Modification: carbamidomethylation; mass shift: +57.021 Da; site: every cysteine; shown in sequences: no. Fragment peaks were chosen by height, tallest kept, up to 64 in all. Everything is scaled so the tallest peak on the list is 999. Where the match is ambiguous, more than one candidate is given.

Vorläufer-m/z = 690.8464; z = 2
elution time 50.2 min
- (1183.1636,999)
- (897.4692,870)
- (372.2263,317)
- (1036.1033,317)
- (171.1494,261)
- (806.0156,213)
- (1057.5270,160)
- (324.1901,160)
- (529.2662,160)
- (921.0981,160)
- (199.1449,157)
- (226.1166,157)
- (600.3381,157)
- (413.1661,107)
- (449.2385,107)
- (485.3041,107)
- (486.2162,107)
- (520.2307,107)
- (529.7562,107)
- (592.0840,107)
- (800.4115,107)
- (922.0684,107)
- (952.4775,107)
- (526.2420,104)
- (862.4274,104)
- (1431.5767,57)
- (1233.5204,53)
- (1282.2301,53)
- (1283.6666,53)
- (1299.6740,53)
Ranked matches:
1. (pyro)-QLVCPAEDLPQK	very high, 99%
Chemical formula: C60H97N15O20S
Monoisotopic mass: 1379.6755 Da
Precursor mass error: +2.0 ppm
Intensity explained: 42%
Cleavages seen: 6 of 11
Observed mass: 1379.678 Da
Order not shown by the fragments: Q1-V3, A6-E7, P10-K12
Peak annotations:
* 372.2263 = y(3)
* 485.3041 = y(4)
* 600.3381 = y(5)
* 800.4115 = y(7)
* 897.4692 = y(8)
* 449.2385 = y(8)^2+
* 1057.5270 = y(9)
* 529.2662 = y(9)^2+
* 324.1901 = b(3)
* 520.2307 = y(9)-H2O^2+
* 413.1661 = int PAED

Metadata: Digestion protease: trypsin.